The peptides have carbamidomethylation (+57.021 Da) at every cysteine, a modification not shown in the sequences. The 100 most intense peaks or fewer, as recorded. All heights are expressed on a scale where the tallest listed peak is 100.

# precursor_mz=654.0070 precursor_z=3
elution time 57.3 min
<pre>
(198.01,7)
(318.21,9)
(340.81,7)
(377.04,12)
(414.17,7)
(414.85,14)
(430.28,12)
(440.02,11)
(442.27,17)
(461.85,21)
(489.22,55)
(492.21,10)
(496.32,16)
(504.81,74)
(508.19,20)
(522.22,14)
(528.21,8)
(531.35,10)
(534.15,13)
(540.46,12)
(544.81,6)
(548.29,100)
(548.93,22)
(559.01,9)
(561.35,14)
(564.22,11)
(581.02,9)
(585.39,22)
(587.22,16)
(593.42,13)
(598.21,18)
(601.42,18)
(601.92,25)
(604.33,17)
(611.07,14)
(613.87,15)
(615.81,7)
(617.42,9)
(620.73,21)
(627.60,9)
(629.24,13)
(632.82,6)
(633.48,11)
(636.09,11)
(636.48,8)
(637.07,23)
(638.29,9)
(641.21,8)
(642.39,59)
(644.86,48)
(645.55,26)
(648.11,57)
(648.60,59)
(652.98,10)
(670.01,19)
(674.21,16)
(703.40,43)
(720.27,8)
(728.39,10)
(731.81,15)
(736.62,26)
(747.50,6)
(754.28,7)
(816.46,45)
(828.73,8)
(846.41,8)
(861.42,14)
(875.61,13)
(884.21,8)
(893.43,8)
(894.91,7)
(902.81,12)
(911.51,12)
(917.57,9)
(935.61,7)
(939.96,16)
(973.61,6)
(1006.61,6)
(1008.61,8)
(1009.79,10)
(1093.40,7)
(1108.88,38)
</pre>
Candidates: {"RISIDKDNTTIVDGAGER": "very strong, 99%"}
Modified residues: none
Molecular formula: C80H138N26O31
Calculated monoisotopic mass: 1959.0021 Da
Precursor error: -1.5 ppm
Protein match: Chaperonin GroEL (groL, A0A975BVW0)
Precursor neutral mass: 1958.999 Da
Residues the ladder does not order: S3-D5, K6-D7, N8-T9, G14-R18
Labelled peaks: {"414.85": "b7^2+", "489.22": "y5", "585.39": "b5", "604.33": "y6", "648.11": "parent-H2O^3+", "670.01": "b12-H2O^2+", "703.40": "y7", "736.62": "b13^2+", "816.46": "y8", "846.41": "y16^2+", "893.43": "b17^2+ or y17-H2O^2+", "902.81": "y17^2+", "917.57": "y9"}

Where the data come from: Biological source: Desulfonema magnum str. Montpellier. Sample conditions: material: cells; medium: fumarate; extract: whole-cell lysate, in-solution tryptic digest (shotgun). enzyme=trypsin. Instrument for these spectra: Bruker Daltonics amaZon series. Fragment masses are of low resolution, good to about 0.5 m/z.